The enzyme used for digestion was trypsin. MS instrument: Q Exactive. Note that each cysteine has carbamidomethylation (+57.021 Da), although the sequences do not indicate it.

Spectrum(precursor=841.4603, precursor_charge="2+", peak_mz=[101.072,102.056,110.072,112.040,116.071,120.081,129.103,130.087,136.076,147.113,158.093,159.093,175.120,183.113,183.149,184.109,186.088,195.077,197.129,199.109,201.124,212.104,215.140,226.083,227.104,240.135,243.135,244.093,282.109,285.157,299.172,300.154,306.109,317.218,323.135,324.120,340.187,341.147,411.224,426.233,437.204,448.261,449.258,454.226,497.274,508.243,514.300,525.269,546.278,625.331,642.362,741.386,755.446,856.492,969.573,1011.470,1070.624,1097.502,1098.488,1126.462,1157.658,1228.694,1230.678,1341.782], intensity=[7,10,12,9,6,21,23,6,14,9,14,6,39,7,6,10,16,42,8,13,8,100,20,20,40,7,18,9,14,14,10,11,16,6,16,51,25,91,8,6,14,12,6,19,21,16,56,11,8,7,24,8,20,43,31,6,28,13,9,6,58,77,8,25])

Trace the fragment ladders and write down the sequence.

The precursor ion at m/z 841.4603 carries charge 2+, so its neutral mass is 1680.906 Da.

y-ion ladder, read starting at the C-terminus, from H2O plus a proton (19.018):
y1 175.120: +156.102 = R
y ion 514.300: +339.180 = an unresolved gap
y ion 642.362: +128.062 = Q
y ion 755.446: +113.084 = L/I
y ion 856.492: +101.046 = T
y ion 969.573: +113.081 = L/I
y ion 1070.624: +101.051 = T
y ion 1157.658: +87.034 = S
y ion 1228.694: +71.036 = A
y ion 1341.782: +113.088 = L/I
Difference between MH+ and the last y ion: 340.13 = an unresolved gap

b ladder from the N-terminus, baseline proton = 1.007:
b2 212.104: +211.097 = a gap (could be N + P, in either order)
b3 341.147: +129.043 = E
b5 525.269: +184.122 = a gap (could be A + L/I, in either order)

So far the sequence reads {211.097}ELASTLTLQ{339.180}R, with masses in place of the unread parts. Any L could be I.

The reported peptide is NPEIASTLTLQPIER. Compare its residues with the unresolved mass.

- NP: calculated 211.096, observed 211.097
- PIE: calculated 339.179, observed 339.180
The whole peptide comes to 1680.905 Da, against 1680.906 measured.

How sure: 0.99
Peak assignments: imm. Q 101.07; imm. E 102.06; y1-NH3 158.09; y1 175.12; a2 184.11; b2-NH3 195.08; internal TL-H2O 197.13; internal PE-CO 199.11; b2 212.10; internal TL 215.14; internal PE 227.10; internal EI 243.14; b3-H2O 323.14; b3-NH3 324.12; internal PEI 340.19; b3 341.15; internal PEIA 411.22; b4-NH3 437.20; y4-NH3 497.27; b5-NH3 508.24; y4 514.30; b5 525.27; y5-NH3 625.33; y5 642.36; y6 755.45; y7 856.49; y8 969.57; y9 1070.62; y10 1157.66; y11 1228.69; y12 1341.78